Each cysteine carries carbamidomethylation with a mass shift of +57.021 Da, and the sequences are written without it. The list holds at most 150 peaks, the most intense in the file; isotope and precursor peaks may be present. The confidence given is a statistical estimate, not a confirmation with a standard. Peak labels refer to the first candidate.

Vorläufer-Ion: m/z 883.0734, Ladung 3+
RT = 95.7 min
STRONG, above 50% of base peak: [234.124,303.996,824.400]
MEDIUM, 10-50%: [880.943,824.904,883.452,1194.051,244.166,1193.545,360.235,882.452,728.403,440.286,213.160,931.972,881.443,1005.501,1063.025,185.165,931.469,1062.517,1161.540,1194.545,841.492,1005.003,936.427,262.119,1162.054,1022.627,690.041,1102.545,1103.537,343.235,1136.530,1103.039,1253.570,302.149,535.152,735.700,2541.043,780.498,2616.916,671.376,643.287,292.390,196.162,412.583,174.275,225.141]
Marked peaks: y3 = 360.235, y6 = 671.376, y7 = 728.403, y8 = 841.492, y15^2 = 824.400, y16^2 = 880.943, y17^2 = 931.469, y18^2 = 1005.003, y19^2 = 1062.517, y21^2 = 1193.545, b2 = 262.119, y21-CH4SO^2 = 1161.540, a2 = 234.124, y15^2 13C = 824.904, y16^2 13C = 881.443, y17^2 13C = 931.972, y18^2 13C = 1005.501, y19^2 13C = 1063.025, y21^2 13C = 1194.051, y21^2 13C2 = 1194.545
Plausible peptides:
- NFDM(ox)DFTLGQEFTEDLGPVDGRK - 0.90
PTMs: oxidation on M4; Monoisotopic mass: 2646.1908 Da; Mass error: +2.9 ppm; Explained intensity: 53%; Bond coverage: 10 of 22; From protein: Retinol-binding protein 5 (rbp5, A0A8M1PFE1); Protein positions: 63-85; Organism: Danio rerio; Precursor neutral mass: 2646.198 Da; Order not fixed by the main ion series: N1-F2, D3-M4, G9-D15, P18-D20, G21-K23

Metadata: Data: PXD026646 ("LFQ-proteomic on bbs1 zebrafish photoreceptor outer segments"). The sample was prepared from Danio rerio. Peptides were generated by digestion with trypsin. Instrument used: Q Exactive HF. Fragmentation used: HCD.